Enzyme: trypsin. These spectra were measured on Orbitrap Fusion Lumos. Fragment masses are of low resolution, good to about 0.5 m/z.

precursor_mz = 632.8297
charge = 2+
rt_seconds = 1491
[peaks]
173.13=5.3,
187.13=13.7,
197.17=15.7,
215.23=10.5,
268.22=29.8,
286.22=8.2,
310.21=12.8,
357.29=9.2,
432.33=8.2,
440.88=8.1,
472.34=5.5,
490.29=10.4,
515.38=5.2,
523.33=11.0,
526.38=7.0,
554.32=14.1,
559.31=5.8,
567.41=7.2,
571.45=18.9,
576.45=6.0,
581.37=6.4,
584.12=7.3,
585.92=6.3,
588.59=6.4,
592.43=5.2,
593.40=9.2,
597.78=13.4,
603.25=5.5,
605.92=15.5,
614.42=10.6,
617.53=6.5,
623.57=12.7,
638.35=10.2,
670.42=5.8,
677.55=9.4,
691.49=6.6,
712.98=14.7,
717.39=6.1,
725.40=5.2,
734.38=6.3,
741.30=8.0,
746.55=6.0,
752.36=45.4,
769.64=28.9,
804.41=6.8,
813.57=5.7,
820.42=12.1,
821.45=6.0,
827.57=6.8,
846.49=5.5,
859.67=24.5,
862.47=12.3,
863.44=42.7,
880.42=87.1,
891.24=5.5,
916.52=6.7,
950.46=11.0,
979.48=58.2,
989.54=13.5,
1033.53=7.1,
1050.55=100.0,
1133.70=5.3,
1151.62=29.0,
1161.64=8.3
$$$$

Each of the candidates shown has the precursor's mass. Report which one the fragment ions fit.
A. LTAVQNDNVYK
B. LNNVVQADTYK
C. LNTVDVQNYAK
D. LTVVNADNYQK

Answer: A
The b and y ion matches total 13 for A, 7 for B, 3 for C and 6 for D.

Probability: 0.99
Marked peaks: 187.13 [a2], 197.17 [b2-H2O], 215.23 [b2], 268.22 [b3-H2O], 286.22 [b3], 310.21 [y2], 357.29 [a4], 440.88 [y7²⁺], 490.29 [y8²⁺], 523.33 [y4], 576.45 [y10²⁺], 638.35 [y5], 725.40 [b7-NH3], 734.38 [y6-H2O], 752.36 [y6], 862.47 [y7-H2O], 863.44 [y7-NH3], 880.42 [y7], 979.48 [y8], 1033.53 [y9-NH3], 1050.55 [y9], 1133.70 [y10-H2O], 1151.62 [y10]